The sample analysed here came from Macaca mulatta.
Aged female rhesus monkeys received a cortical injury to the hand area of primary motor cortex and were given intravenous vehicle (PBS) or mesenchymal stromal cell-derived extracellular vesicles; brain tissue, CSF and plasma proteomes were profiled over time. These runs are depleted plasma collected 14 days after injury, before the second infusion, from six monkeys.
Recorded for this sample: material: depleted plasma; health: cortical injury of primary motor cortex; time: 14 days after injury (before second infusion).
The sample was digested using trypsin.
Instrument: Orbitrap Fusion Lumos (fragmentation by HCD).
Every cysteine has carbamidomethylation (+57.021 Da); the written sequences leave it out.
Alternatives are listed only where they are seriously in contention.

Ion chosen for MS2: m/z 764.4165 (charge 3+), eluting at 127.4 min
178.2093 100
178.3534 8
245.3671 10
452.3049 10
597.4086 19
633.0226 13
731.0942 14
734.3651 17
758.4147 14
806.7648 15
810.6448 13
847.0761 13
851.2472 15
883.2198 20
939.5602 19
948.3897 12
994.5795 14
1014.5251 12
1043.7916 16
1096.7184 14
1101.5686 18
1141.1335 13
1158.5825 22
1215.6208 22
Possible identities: {"ALMRDFPLVDGHNDLPLVLR": "90%"}
Mods: none | Calculated monoisotopic mass: 2290.2256 Da | Matched intensity: 20% | Cleavages seen: 4 of 19 | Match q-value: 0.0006 | Protein's organism: Macaca mulatta | Residues whose order the peaks leave open: A1-F6, P7-G11, N13-L15, P16-R20
Fragment annotation: y5 = 597.4086 | y8 +NDL = 939.5602 | b6 = 734.3651 | b11 = 1215.6208 | p-H2O^3+ = 758.4147